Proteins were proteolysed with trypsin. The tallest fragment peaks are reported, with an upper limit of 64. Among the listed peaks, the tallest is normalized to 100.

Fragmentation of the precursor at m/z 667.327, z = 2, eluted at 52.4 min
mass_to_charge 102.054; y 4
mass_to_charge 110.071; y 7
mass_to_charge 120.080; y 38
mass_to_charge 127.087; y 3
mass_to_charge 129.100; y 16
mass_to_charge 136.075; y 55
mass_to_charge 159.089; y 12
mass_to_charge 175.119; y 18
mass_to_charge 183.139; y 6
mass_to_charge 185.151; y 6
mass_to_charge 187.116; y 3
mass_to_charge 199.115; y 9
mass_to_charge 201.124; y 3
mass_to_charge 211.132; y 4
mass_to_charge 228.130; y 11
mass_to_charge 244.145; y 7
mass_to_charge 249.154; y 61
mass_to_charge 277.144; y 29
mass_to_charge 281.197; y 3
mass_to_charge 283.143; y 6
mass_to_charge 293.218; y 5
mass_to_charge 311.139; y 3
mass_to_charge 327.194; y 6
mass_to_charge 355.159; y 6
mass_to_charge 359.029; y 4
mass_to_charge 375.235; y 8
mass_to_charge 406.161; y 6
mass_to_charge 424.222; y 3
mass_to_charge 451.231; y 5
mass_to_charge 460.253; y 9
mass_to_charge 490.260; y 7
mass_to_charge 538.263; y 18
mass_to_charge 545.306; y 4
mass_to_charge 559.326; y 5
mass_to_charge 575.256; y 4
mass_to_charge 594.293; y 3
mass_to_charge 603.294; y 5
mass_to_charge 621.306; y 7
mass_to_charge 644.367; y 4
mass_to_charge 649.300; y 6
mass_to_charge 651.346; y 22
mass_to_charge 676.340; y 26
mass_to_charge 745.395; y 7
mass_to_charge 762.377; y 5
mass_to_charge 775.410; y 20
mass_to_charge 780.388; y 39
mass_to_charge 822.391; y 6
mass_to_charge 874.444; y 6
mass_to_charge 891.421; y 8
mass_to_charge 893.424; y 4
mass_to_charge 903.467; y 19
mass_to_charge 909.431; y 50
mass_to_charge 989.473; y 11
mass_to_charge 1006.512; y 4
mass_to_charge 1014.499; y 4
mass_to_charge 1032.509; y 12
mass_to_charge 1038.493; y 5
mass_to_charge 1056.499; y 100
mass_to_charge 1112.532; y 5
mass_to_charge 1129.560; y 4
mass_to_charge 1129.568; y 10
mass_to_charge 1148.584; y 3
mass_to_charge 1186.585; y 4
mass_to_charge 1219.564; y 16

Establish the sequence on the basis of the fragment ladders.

Given a precursor m/z of 667.327 and a charge of 2+, the neutral mass equals 1332.639 Da.

The y-ion series, read from the C-terminus, with a start of 19.018 (water plus a proton):
y1 175.119: +156.101 = R
y3 375.235: +200.116 = possibly L/I + S, or T + V (order not shown)
y4 490.260: +115.025 = D
y5 676.340: +186.080 = W
y6 775.410: +99.070 = V
y7 903.467: +128.057 = Q
y8 1032.509: +129.042 = E
y9 1129.560: +97.051 = P
y10 1186.585: +57.025 = G
From the last y ion to the whole peptide (MH+): 147.06 = F

What the steps support is FGPEQVWD[200.116 Da]R; they leave the rest open.

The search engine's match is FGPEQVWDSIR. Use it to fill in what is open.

Gap 200.116 -> SI (200.116)
Whole peptide: calculated 1332.646 Da, measured 1332.639.

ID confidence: 90%
What each peak is:
- 120.08: imm F
- 676.34: y5
- 775.41: y6
- 903.47: y7
- 175.12: y1
- 1032.51: y8
- 159.09: imm W
- 375.24: y3
- 490.26: y4
- 355.16: int. PEQ
- 1112.53: y9-NH3
- 1014.50: y8-H2O
- 1186.59: y10
- 1129.56: y9
- 102.05: imm E
Another precursor seems to contribute: LYFEELSFER (2+, m/z 666.83): b3 424.22, y3 451.23, y4 538.26, y5 651.35, y6 780.39, y7 909.43, y8 1056.50, y9 1219.56